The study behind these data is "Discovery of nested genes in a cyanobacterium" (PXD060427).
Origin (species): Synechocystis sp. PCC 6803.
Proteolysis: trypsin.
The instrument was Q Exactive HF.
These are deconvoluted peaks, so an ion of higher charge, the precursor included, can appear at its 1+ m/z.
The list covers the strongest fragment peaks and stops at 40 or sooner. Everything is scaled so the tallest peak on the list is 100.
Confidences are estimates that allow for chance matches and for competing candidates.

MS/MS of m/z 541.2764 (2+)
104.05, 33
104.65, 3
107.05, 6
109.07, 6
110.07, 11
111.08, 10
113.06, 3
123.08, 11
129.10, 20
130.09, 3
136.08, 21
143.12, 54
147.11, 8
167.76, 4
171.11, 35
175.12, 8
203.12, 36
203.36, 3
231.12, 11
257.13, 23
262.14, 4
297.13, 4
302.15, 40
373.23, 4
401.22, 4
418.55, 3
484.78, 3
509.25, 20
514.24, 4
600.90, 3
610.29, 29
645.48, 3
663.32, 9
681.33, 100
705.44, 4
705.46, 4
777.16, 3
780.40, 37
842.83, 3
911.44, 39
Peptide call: AVMVATGGYGR [firm]
PTMs: none
Chemical formula: C46H76N14O14S
Share of listed intensity explained: 76%
Bonds covered: 6 of 10
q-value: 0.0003
Protein: Succinate dehydrogenase flavoprotein subunit (frdA, P73479)
Position in protein: 188-198
Species: Synechocystis sp.
Order not fixed by the main ion series: A1-V2, G7-G10
Assignments: 175.12 is y1, 509.25 is y5, 610.29 is y6, 681.33 is y7, 780.40 is y8, 911.44 is y9, 171.11 is b2, 302.15 is b3, 401.22 is b4, 663.32 is y7-H2O, 143.12 is a2, 373.23 is a4, 203.12 is internal-VM-CO, 231.12 is internal-VM, 104.05 is M immonium, 136.08 is Y immonium